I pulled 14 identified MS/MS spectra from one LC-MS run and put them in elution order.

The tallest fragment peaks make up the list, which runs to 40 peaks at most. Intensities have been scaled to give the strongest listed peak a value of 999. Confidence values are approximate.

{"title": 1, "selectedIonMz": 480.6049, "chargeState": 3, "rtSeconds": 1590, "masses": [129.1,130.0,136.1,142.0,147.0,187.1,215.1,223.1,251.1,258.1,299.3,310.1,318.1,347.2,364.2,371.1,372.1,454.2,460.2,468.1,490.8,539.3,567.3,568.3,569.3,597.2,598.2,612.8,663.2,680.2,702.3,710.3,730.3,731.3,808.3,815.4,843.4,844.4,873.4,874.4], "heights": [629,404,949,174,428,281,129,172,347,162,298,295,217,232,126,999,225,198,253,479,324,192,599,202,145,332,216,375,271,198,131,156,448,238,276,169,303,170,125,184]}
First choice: RVDPVYIHLAEK
Estimated probability: 0.99
Matched intensity: 64%; Precursor neutral mass: 1438.793 Da
Marked peaks:
ion	m/z
a1	129.1
Y immonium	136.1
y1	147.0
y2-H2O	258.1
y5^2	299.3
y3	347.2
b3	371.1
b3 13C	372.1
y4	460.2
b4	468.1
b8^2	490.8
a5	539.3
b5	567.3
b5 13C	568.3
y5	597.2
y6	710.3
b6	730.3
b6 13C	731.3
b7	843.4
b7 13C	844.4
y7	873.4

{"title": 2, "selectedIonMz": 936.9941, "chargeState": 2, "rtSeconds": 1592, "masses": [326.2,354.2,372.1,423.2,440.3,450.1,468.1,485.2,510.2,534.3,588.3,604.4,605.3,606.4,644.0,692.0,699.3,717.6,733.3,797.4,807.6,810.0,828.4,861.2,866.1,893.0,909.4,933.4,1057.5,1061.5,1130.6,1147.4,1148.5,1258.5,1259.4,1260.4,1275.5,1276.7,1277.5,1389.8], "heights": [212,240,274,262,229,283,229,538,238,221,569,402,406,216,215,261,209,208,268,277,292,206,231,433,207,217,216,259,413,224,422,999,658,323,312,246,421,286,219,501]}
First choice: AATQLLQSQAQQAGTQTK
Estimated probability: 0.99
Matched intensity: 49%; Precursor neutral mass: 1871.974 Da
Marked peaks:
ion	m/z
b4-H2O	354.2
b4	372.1
b5-NH3	468.1
b5	485.2
y5	534.3
y6-NH3	588.3
y6	605.3
y6 13C	606.4
y7	733.3
y8	861.2
y16^2	866.1
y11	1147.4
y11 13C	1148.5
y12-NH3	1258.5
y12-NH3 13C	1259.4
y12	1275.5

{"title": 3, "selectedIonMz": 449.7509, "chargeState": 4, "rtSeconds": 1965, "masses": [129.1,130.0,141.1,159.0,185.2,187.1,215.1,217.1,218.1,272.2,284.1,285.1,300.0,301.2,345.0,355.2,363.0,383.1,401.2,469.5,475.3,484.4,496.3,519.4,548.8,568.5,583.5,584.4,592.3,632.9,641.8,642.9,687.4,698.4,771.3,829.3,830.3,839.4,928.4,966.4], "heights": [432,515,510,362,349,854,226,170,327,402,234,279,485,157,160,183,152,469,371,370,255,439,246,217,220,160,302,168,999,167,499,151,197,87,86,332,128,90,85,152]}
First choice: LWTLVSEQTRLNHAK
Estimated probability: 0.99
Matched intensity: 58%; Precursor neutral mass: 1794.974 Da
Marked peaks:
ion	m/z
y1-H2O	129.1
y1-NH3	130.0
W immonium	159.0
y2	218.1
a2	272.2
b2	300.0
y3	355.2
b3-H2O	383.1
b3	401.2
y8-H2O^2	475.3
y8^2	484.4
b4-H2O	496.3
y9^2	548.8
y10^2	592.3
y11-H2O^2	632.9
y11^2	641.8
y12^2	698.4
b7	829.3
b7 13C	830.3
y7	839.4

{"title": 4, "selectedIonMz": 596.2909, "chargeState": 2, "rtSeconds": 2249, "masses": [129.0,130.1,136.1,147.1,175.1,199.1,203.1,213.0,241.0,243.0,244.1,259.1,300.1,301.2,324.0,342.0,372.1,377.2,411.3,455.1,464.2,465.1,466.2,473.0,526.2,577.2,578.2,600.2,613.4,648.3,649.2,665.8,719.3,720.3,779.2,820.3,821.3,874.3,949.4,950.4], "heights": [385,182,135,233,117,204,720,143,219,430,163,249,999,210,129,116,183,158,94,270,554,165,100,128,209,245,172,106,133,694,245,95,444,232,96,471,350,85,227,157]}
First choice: (+42.01)-AEETAALSTEK
Estimated probability: 0.99
Matched intensity: 55%; Precursor neutral mass: 1190.567 Da
Marked peaks:
ion	m/z
y1-H2O	129.0
y1	147.1
b2	243.0
y2-NH3	259.1
b3	372.1
y3	377.2
b4-H2O	455.1
y4	464.2
y4 13C	465.1
b4	473.0
b5-H2O	526.2
y5	577.2
y6	648.3
y6 13C	649.2
y7	719.3
y7 13C	720.3
y8	820.3
y9	949.4
y9 13C	950.4

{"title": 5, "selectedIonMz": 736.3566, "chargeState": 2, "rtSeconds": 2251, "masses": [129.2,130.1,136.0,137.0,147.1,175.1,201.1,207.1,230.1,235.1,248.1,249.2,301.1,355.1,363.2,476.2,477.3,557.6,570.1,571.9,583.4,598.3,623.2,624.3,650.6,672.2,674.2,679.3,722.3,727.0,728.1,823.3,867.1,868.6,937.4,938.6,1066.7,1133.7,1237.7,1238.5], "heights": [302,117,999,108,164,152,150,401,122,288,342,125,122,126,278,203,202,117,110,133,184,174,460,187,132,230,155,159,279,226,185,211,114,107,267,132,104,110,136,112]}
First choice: YANGENTVFIDTK
Estimated probability: 0.99
Matched intensity: 46%; Precursor neutral mass: 1470.699 Da
Marked peaks:
ion	m/z
y1-H2O	129.2
y1	147.1
a2	207.1
y2-H2O	230.1
b2	235.1
y2	248.1
y3	363.2
y4	476.2
y5	623.2
y5 13C	624.3
y6	722.3
y7	823.3
y8	937.4
y8 13C	938.6
y11	1237.7

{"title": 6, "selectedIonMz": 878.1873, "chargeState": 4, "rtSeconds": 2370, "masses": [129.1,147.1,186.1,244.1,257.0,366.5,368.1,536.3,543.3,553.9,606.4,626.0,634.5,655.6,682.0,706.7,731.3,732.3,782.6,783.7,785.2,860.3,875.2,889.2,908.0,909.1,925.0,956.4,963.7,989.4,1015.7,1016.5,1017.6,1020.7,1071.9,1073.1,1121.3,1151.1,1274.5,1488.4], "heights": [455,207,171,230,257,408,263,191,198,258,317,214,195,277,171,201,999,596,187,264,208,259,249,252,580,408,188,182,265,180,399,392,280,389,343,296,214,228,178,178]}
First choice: QQQWQQQQQGVLSQPTQSQASTSPVPPPQHR
Estimated probability: 0.90
Matched intensity: 40%; Precursor neutral mass: 3508.720 Da
Marked peaks:
ion	m/z
b2^2	129.1
b2	257.0
y6^2	366.5
b3-NH3	368.1
a4	543.3
y5	634.5
y6	731.3
y6 13C	732.3
y17^2	908.0
y19^2	1015.7
y20^2	1071.9

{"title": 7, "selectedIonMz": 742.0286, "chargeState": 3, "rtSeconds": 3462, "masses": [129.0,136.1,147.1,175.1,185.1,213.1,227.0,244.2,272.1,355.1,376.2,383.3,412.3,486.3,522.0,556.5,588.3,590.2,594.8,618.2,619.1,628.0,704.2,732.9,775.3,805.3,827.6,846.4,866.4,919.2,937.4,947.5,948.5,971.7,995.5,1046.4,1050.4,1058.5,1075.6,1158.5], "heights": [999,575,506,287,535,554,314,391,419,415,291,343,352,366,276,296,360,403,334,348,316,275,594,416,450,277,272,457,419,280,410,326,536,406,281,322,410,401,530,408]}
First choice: QTYESNVDLVQTAANSVQEK
Estimated probability: 0.99
Matched intensity: 42%; Precursor neutral mass: 2223.064 Da
Marked peaks:
ion	m/z
y1-H2O	129.0
Y immonium	136.1
y1	147.1
b3-NH3	376.2
b4	522.0
y5	590.2
y6	704.2
y7	775.3
b7-NH3	805.3
y8	846.4
b8-H2O	919.2
b8	937.4
y9	947.5
b9	1050.4
y10	1075.6

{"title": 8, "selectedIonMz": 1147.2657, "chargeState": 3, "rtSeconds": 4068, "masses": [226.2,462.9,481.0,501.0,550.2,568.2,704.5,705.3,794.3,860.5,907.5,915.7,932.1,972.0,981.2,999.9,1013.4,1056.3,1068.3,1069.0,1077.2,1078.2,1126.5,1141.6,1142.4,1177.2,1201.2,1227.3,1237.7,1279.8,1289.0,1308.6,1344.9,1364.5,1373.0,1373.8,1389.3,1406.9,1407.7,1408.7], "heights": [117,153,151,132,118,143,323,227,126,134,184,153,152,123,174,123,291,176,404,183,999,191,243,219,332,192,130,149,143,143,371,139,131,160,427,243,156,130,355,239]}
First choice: (-17.03)-QSGPQSQPAPLNVPPPAAPVLGTVNDENRRPPR
Estimated probability: 0.90
Matched intensity: 46%; Precursor neutral mass: 3438.775 Da
Marked peaks:
ion	m/z
y7^2	462.9
b5	481.0
b6-H2O	550.2
b6	568.2
y15^2	860.5
y7-NH3	907.5
y26^3	915.7
y20-H2O^2	1068.3
y20^2	1077.2
y21^2	1126.5
p-H2O^3	1141.6
b25^2	1201.2
y24-H2O^2	1279.8
y24^2	1289.0
y26^2	1373.0

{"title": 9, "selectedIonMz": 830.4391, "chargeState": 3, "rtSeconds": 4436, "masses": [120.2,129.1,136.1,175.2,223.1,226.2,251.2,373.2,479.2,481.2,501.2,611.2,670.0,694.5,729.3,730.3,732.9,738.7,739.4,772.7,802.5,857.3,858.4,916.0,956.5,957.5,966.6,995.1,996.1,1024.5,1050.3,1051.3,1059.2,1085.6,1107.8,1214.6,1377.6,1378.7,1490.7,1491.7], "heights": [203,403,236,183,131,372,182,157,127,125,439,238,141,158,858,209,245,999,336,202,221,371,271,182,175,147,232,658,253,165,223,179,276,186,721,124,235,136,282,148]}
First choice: AGFPQGTNLILYEEVKPNLTER
Estimated probability: 0.99
Matched intensity: 73%; Precursor neutral mass: 2488.295 Da
Marked peaks:
ion	m/z
F immonium	120.2
b2	129.1
Y immonium	136.1
y1	175.2
b4	373.2
b5	501.2
y15^3	611.2
y6	729.3
y6 13C	730.3
y19^3	738.7
y13^2	802.5
y7	857.3
y15^2	916.0
y8	956.5
y16^2	966.6
y17^2	995.1
y18-H2O^2 or y18-NH3^2	1050.3
y18^2	1059.2
y9	1085.6
y19^2	1107.8
y10	1214.6
y11	1377.6
y11 13C	1378.7
y12	1490.7
y12 13C	1491.7

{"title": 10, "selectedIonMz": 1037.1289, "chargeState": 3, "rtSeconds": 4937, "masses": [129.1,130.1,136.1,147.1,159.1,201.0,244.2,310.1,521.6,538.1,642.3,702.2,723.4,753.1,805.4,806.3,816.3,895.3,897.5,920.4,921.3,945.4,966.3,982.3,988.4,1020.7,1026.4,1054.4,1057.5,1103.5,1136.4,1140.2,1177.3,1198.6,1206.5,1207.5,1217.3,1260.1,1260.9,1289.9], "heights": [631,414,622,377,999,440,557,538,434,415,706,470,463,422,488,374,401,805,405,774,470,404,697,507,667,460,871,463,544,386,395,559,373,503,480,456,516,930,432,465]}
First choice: WRDLAYDQASWEAEESDIQDYDIYK
Estimated probability: 0.90
Matched intensity: 35%; Precursor neutral mass: 3108.365 Da
Marked peaks:
ion	m/z
y1-H2O	129.1
Y immonium	136.1
y1	147.1
W immonium	159.1
y2	310.1
b5	642.3
b6	805.4
y6	816.3
b7	920.4
b7 13C	921.3
y8	1057.5
b10	1206.5
b10 13C	1207.5

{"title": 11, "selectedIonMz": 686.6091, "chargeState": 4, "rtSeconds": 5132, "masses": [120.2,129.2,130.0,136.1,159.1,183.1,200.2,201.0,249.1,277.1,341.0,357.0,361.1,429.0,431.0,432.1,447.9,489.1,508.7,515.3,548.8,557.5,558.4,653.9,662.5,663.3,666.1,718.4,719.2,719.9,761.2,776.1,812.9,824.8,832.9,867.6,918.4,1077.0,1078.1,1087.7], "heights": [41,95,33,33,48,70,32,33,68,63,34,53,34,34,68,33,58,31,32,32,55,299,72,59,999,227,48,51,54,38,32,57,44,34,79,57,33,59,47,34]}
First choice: FEWKPDFENNLPLPLAESTIARR
Estimated probability: 0.90
Matched intensity: 53%; Precursor neutral mass: 2742.407 Da
Marked peaks:
ion	m/z
W immonium	159.1
a2	249.1
b2	277.1
y4	515.3
y10^2	557.5
y12^2	662.5
y13^2	719.2
y14^2	776.1
y15^2	832.9
y19^2	1077.0

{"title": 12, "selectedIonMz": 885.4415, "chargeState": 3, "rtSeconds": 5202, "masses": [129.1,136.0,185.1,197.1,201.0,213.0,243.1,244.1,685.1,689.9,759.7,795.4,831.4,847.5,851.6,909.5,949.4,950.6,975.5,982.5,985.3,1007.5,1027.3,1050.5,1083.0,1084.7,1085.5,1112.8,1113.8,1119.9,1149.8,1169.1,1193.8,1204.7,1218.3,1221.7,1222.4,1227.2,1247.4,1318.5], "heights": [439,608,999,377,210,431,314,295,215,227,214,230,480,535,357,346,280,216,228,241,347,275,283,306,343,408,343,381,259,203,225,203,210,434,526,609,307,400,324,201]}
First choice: LVGSSLEALESCFAYGPVPEKENSK
Estimated probability: 0.90
Matched intensity: 43%; Precursor neutral mass: 2653.303 Da
Marked peaks:
ion	m/z
y1-H2O	129.1
Y immonium	136.0
a2	185.1
b2	213.0
y7	831.4
y17^2	949.4
y18^2	985.3
y9	1027.3
y10	1084.7
y10 13C	1085.5
y21^2	1149.8
y23^2	1221.7
y11	1247.4
y12	1318.5

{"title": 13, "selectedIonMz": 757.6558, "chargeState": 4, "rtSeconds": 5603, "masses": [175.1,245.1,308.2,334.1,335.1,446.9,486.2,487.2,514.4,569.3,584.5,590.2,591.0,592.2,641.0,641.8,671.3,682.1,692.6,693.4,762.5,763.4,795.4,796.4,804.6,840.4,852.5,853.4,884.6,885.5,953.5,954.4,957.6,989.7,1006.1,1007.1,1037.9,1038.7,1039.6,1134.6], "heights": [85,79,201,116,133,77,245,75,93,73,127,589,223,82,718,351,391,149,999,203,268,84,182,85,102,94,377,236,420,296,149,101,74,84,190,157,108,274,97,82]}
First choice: ASPSSVDPVIPPIPM(+15.99)NEPPPGFRDILLR
Estimated probability: 0.90
Matched intensity: 45%; Protein match: Pyruvate carboxylase (pc.L, A0A974D4L2); Precursor neutral mass: 3026.594 Da
Marked peaks:
ion	m/z
y1	175.1
y4	514.4
y15^3	590.2
y11^2	641.0
y18^3	692.6
y13^2	762.5
b9	840.4
y15^2	884.6
b10	953.5
b10 13C	954.4
y26^3	957.6
y8 or y17^2	989.7
y18^2	1037.9

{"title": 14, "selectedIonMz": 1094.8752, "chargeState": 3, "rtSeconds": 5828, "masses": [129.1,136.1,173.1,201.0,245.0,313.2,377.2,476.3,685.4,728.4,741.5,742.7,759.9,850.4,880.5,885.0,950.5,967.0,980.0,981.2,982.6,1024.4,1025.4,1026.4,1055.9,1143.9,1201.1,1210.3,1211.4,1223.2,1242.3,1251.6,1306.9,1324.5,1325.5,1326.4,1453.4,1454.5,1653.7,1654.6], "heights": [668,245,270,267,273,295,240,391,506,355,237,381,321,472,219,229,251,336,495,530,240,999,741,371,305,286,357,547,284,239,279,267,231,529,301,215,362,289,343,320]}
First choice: KIAPFVSHNFNNLFSLENWGGATFDVAMR
Estimated probability: 0.90
Matched intensity: 49%; Precursor neutral mass: 3281.604 Da
Marked peaks:
ion	m/z
b3	313.2
y3	377.2
y4	476.3
b12^2	685.4
b8	880.5
y9-NH3	950.5
b17^2	980.0
y10	1024.4
y10 13C	1025.4
y11	1210.3
y11 13C	1211.4
y12	1324.5
y12 13C	1325.5
y13	1453.4
y13 13C	1454.5
y15	1653.7
y15 13C	1654.6

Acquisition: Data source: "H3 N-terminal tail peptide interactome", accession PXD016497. Sample species: Xenopus laevis. Sample details: material: egg extract; extract: biotinylated H3.3 N-terminal tail peptide pull-down, streptavidin beads. Enzymatic digestion was performed using trypsin. Mass spectrometer: Orbitrap Fusion. Fragmentation method: HCD. Fragment tolerance: 0.5 m/z.